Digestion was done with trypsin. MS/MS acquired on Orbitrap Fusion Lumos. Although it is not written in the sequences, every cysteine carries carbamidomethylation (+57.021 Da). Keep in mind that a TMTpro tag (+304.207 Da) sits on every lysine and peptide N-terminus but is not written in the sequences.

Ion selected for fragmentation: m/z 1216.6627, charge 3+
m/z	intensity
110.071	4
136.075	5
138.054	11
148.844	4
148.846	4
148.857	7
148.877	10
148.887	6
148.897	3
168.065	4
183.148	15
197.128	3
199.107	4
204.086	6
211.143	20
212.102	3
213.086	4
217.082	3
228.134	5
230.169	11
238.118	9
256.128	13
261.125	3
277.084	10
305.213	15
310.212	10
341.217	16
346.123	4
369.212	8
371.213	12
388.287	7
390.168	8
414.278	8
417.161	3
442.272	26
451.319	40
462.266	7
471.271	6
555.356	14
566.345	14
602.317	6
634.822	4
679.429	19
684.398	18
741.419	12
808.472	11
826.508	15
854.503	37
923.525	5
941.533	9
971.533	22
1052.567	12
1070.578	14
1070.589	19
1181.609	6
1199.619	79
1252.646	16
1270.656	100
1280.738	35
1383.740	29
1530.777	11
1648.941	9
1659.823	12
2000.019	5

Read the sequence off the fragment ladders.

Charge 3+ and m/z 1216.6627 put the neutral mass of the precursor at 3646.966 Da.

y series, C-terminal residue first, counted from water plus a proton (19.018):
y1 451.319: +432.301 = K(+304.21)
y2 566.345: +115.026 = D
y3 679.429: +113.084 = L/I
y4 808.472: +129.043 = E
y5 971.533: +163.061 = Y
y? 1280.738: +309.205 = a gap that this step does not resolve
y? 1648.941: +368.203 = a gap that this step does not resolve
Subtracting the last y ion from MH+: 1999.03 = a gap that this step does not resolve

b series, read from the N-terminus, beginning at a proton (1.007):
b1 442.272: +441.265 = H with the terminal +304.21
b2 555.356: +113.084 = L/I
b3 684.398: +129.042 = E
b4 741.419: +57.021 = G
b5 854.503: +113.084 = L/I
b6 941.533: +87.030 = S
b7 1070.578: +129.045 = E
b8 1199.619: +129.041 = E
b9 1270.656: +71.037 = A
b10 1383.740: +113.084 = L/I
b11 1530.777: +147.037 = M(+15.99)
b12 1659.823: +129.046 = E
b? 2000.019: +340.196 = a gap that this step does not resolve

Reading, N- to C-terminus: HLEGLSEEALM(+15.99)E(340.196 Da)(368.203 Da)(309.205 Da)YELDK (unresolved stretches are given as masses). Leu and Ile weigh the same, so both are written L.

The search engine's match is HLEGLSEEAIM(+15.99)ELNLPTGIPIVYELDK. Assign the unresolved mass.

340.196 Da is LNL, whose residues add up to 340.211.
368.203 Da is PTGI, whose residues add up to 368.206.
309.205 Da is PIV, whose residues add up to 309.205.
Whole peptide: calculated 3646.966 Da, measured 3646.966.

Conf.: almost certain
Peak identities: y1 at 451.319, y2 at 566.345, y3 at 679.429, y4 at 808.472, y5 at 971.533, y8 at 1280.738, y12 at 1648.941, b1 at 442.272, b2 at 555.356, b3 at 684.398, b4 at 741.419, b4(2+) at 371.213, b5 at 854.503, b6 at 941.533, b6(2+) at 471.271, b7 at 1070.578, b8 at 1199.619, b9 at 1270.656, b10 at 1383.740, b11 at 1530.777, b12 at 1659.823, b15 at 2000.019, b6-H2O at 923.525, b6-H2O(2+) at 462.266, b7-H2O at 1052.567, b8-H2O at 1181.609, b9-H2O at 1252.646, a1 at 414.278, a5 at 826.508, internal-LP-CO at 183.148, internal-PT at 199.107, internal-LP at 211.143, internal-SE at 217.082, internal-LN at 228.134, internal-PTG-H2O at 238.118, internal-PTG at 256.128, internal-IM(+15.99) at 261.125, internal-M(+15.99)E at 277.084, internal-PIV at 310.212, internal-LNL at 341.217, internal-SEE at 346.123, internal-LPTG at 369.212, internal-IM(+15.99)E at 390.168, internal-SEEA at 417.161, internal-PIVYE at 602.317, imm H at 110.071, imm Y at 136.075, intact tag at 305.213